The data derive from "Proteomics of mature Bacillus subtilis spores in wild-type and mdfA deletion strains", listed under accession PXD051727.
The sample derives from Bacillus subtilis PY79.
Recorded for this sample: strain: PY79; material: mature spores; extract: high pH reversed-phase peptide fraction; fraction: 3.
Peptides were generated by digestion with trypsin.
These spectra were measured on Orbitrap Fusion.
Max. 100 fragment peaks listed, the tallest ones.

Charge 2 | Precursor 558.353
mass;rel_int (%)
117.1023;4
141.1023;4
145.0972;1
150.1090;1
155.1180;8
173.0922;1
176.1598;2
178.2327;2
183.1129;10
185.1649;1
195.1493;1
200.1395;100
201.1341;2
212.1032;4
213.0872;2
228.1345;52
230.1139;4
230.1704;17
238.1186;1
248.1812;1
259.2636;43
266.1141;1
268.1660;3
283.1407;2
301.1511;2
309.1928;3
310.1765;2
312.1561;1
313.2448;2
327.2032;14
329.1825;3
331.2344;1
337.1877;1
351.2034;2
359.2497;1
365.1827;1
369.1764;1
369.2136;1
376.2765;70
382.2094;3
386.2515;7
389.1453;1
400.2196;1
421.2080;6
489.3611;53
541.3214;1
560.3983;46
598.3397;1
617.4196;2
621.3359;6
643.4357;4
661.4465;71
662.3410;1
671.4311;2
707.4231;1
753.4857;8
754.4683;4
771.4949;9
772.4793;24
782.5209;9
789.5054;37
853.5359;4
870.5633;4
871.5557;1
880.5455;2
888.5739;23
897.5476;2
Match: NIVQTAIK(tmt)
Confidence: very strong, 99%
Molecular formula: C47[13C]4H91N12[15N]O14 | Matched intensity: 78% | Backbone bonds with an ion: 6 of 7 | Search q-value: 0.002 | From protein: Glucose 1-dehydrogenase (gdh, P12310) | Observed mass: 1114.691 Da | Order taken from the database: N1-I2
Matched peaks: 145.0972: int TA-CO | 173.0922: int TA | 200.1395: a2 | 212.1032: int QT-H2O | 228.1345: b2 | 230.1139: int QT | 230.1704: intact tag | 283.1407: int QTA-H2O | 301.1511: int QTA | 309.1928: b3-H2O | 310.1765: b3-NH3 | 327.2032: b3 | 329.1825: int VQT | 359.2497: y1-NH3 | 376.2765: y1 | 386.2515: y5-H2O++ | 400.2196: int VQTA | 489.3611: y2 | 560.3983: y3 | 643.4357: y4-H2O | 661.4465: y4 | 771.4949: y5-H2O | 772.4793: y5-NH3 | 789.5054: y5 | 870.5633: y6-H2O | 888.5739: y6